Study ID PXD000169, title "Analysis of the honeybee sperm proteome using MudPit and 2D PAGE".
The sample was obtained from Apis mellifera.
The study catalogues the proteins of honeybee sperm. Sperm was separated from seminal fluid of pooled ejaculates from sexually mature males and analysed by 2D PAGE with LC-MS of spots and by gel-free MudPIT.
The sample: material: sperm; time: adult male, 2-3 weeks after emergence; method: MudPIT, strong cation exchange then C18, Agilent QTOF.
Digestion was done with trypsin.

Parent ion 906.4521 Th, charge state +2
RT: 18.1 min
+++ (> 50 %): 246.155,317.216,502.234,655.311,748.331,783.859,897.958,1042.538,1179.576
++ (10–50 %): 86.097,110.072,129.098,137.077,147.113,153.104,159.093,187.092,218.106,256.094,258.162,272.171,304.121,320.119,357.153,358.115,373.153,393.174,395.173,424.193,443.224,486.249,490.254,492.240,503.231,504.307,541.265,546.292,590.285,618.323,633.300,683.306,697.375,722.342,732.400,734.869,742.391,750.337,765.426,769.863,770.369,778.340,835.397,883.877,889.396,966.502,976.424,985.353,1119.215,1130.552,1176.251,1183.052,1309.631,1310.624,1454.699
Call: FGDTVIHSSHIDWAVK
P(correct): 99%
PTMs: none | Calculated mass: 1810.9002 Da | Share of listed intensity explained: 49% | Cleavages seen: 9 of 15 | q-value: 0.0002 | Protein match: Uncharacterized protein LOC409179 (409179, A0A7M7R3E7) | Precursor neutral mass: 1810.890 Da | Peptide ends: one end was not made by the enzyme | Order not fixed by the main ion series: F1-D3, T4-I6, S8-H10
Fragment matches:
* 86.097 = immonium L/I
* 110.072 = immonium H
* 129.098 = y1-H2O
* 147.113 = y1
* 159.093 = immonium W
* 187.092 = b2-H2O
* 317.216 = y3
* 320.119 = b3
* 373.153 = int(DWA)
* 486.249 = y4-NH3
* 502.234 = b5-H2O
* 541.265 = b10^2
* 590.285 = y10^2
* 618.323 = y5
* 633.300 = b6
* 655.311 = b12^2
* 742.391 = a7
* 748.331 = b13^2
* 770.369 = b7
* 783.859 = b14^2
* 897.958 = parent-NH3^2
* 1042.538 = y9
* 1179.576 = y10
* 1309.631 = b12
* 1310.624 = b12 M+1